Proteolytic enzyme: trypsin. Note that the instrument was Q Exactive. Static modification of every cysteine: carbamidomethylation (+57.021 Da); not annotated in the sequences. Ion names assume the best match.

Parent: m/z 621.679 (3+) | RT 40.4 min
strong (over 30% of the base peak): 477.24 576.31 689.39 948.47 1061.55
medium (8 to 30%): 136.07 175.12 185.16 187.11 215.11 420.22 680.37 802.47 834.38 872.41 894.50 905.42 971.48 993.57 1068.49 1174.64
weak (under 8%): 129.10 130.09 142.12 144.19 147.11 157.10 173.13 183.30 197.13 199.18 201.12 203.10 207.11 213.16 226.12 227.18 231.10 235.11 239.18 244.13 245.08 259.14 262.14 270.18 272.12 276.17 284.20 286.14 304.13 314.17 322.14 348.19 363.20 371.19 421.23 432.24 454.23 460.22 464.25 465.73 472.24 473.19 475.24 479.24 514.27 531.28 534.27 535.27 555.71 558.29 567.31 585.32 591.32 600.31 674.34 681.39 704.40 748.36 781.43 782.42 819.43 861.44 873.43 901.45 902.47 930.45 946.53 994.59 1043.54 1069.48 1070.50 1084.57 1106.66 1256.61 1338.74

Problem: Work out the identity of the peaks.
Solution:
175.12 → y1
276.17 → y2
363.20 → y3
420.22 → y4
477.24 → y5
576.31 → y6
689.39 → y7
802.47 → y8
201.12 → b2
348.19 → b3
591.32 → b5
704.40 → b6
819.43 → b7
948.47 → b8
1061.55 → b9
531.28 → b9 2+
1174.64 → b10
259.14 → y2-NH3
460.22 → y5-NH3
930.45 → b8-H2O
1043.54 → b9-H2O
173.13 → a2
129.10 → VG-CO internal
157.10 → VG internal
199.18 → II-CO internal
207.11 → SF-CO internal
213.16 → LV internal
227.18 → II internal
235.11 → SF internal
244.13 → KD internal
245.08 → DE internal
473.19 → DIDE internal

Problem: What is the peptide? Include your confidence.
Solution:
* LSFKDIDEIILVGGSTR (prob. 99%)
Likely also present: LTLADALVYACNQGIDK/3 at m/z 622.32, with y1 147.11, y2 262.14, y4 432.24, b6 585.32, y6 674.34, y7 834.38